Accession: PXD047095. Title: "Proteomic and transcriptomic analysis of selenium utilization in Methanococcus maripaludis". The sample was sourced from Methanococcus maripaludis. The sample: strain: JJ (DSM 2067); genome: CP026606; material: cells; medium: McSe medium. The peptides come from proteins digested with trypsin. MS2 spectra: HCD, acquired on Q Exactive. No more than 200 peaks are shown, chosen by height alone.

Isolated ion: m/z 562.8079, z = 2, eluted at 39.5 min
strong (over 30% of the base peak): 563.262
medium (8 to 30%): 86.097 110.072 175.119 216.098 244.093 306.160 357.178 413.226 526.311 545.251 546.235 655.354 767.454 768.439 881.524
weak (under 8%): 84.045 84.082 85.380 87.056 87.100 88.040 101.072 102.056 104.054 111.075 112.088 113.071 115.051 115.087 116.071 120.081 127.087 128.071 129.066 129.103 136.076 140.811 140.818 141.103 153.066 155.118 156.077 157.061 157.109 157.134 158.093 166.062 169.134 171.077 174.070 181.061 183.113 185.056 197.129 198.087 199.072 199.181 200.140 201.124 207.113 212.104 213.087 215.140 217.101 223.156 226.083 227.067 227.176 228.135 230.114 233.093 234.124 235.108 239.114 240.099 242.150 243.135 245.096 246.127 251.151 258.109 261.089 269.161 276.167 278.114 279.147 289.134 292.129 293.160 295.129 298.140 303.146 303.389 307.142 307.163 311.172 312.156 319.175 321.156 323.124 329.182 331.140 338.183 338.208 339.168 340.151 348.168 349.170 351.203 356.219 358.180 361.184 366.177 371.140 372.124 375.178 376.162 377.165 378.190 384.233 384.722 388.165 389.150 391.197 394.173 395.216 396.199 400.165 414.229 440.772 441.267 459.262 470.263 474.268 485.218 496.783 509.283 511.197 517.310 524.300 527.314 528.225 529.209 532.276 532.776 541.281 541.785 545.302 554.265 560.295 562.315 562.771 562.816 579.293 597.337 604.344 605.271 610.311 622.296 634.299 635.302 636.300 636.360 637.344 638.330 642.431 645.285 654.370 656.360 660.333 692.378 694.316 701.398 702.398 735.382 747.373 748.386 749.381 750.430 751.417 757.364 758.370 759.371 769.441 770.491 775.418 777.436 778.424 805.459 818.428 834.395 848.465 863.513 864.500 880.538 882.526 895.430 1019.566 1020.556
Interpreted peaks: 84.045 imm. E-H2O; 86.097 imm. L/I; 87.056 a1; 87.100 imm. L/I M+1; 102.056 imm. E; 110.072 imm. H; 111.075 imm. H M+1; 112.088 imm. R-NH3; 157.109 y1-H2O; 158.093 y1-NH3; 175.119 y1; 199.181 internal IL-CO; 215.140 internal EI-CO; 216.098 a2; 217.101 a2 M+1; 223.156 internal IH-CO; 226.083 b2-H2O; 227.067 b2-NH3; 227.176 internal IL; 239.114 internal HT; 243.135 internal EI; 244.093 b2; 245.096 b2 M+1; 251.151 internal IH; 276.167 y2; 319.175 y5-H2O^2; 329.182 a3; 338.208 internal EIL-H2O; 339.168 b3-H2O; 340.151 b3-NH3; 356.219 internal EIL; 357.178 b3; 358.180 b3 M+1; 384.722 y6^2; 395.216 y3-H2O; 396.199 y3-NH3; 413.226 y3; 414.229 y3 M+1; 441.267 y7^2; 470.263 b4; 496.783 y8-H2O^2; 509.283 y4-NH3; 526.311 y4; 527.314 y4 M+1; 637.344 y5-H2O; 638.330 y5-NH3; 655.354 y5; 656.360 y5 M+1; 750.430 y6-H2O; 751.417 y6-NH3; 768.439 y6; 769.441 y6 M+1; 863.513 y7-H2O; 864.500 y7-NH3; 881.524 y7; 882.526 y7 M+1
Suggested sequence: NEILQ[+0.9840]IHTR
P(correct): 98%
Lower-ranked matches: none close
PTMs: deamidation on Q5 | Molecular formula: C48H81N15O16 | Neutral mass: 1123.601 Da